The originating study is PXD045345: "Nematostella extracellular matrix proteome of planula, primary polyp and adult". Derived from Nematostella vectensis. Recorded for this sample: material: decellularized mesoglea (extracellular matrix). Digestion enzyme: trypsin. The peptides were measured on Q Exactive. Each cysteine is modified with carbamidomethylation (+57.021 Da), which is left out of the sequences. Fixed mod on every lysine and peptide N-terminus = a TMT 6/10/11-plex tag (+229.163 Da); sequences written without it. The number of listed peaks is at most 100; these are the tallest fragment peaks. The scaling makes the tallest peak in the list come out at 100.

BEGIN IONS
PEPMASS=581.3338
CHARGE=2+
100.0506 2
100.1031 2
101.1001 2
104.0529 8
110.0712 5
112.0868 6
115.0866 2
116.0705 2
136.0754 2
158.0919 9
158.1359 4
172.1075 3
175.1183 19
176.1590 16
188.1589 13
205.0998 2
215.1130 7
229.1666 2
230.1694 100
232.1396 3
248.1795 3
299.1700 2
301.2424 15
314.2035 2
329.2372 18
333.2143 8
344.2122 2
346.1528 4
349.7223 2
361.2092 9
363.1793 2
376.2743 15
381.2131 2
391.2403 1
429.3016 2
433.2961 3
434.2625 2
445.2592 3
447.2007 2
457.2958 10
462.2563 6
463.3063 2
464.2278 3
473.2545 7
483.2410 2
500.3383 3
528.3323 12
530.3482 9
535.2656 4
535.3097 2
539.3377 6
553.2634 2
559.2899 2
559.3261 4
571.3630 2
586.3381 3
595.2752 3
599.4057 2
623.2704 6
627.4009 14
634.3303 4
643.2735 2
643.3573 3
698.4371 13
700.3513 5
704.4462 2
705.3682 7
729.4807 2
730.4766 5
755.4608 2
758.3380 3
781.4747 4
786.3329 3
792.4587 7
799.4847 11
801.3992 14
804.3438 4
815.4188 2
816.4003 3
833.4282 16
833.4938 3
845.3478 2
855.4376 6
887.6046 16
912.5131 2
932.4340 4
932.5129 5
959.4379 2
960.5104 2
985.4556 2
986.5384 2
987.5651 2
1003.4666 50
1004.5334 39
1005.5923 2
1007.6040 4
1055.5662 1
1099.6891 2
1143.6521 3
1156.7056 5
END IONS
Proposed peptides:
#1 VQAVATMGR | near certain
PTMs: only the fixed ones
Formula: C46[13C]4H89N14[15N]O14S
Monoisotopic mass: 1160.6539 Da
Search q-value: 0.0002
Protein match: Rieske domain-containing protein (NEMVEDRAFT_v1g86396, A7RMA2)
Species: Nematostella vectensis
Ions assigned: 104.05 [immonium M], 112.09 [immonium R-NH3], 158.09 [y1-NH3], 175.12 [y1], 215.11 [y2-NH3], 230.17 [whole tag], 232.14 [y2], 299.17 [int QAV], 301.24 [a1], 329.24 [b1], 346.15 [y3-NH3], 363.18 [y3], 429.30 [a2], 447.20 [y4-NH3], 457.30 [b2], 464.23 [y4], 500.34 [a3], 528.33 [b3], 535.27 [y5], 599.41 [a4], 627.40 [b4], 634.33 [y6], 698.44 [b5], 705.37 [y7], 781.47 [b6-H2O], 799.48 [b6], 815.42 [y8-H2O], 816.40 [y8-NH3], 833.43 [y8], 912.51 [b7-H2O]